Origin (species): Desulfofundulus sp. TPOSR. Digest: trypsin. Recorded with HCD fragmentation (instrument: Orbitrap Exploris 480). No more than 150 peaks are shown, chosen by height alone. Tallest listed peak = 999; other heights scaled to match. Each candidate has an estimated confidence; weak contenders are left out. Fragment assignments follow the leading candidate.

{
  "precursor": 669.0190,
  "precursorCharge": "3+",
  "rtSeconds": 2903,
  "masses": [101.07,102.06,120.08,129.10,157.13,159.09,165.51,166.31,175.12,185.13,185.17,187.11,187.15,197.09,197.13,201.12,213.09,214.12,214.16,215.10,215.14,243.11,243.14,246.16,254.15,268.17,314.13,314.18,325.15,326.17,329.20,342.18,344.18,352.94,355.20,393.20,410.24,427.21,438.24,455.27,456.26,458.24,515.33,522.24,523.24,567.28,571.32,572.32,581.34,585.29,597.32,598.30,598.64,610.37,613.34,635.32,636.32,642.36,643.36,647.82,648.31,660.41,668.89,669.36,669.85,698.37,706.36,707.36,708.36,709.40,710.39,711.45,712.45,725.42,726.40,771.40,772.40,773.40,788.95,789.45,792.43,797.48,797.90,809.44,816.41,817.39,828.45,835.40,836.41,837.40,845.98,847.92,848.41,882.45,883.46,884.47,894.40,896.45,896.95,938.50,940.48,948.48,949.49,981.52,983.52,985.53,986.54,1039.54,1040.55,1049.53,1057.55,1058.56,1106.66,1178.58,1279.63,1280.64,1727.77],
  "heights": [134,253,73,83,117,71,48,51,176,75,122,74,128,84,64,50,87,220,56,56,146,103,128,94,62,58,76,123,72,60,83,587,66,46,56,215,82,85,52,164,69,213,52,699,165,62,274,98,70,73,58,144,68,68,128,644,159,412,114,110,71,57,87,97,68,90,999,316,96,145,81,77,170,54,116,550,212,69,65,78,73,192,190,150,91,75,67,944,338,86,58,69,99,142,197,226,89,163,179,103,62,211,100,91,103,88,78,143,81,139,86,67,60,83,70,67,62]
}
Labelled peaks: no assignments
Proposed peptides: not identified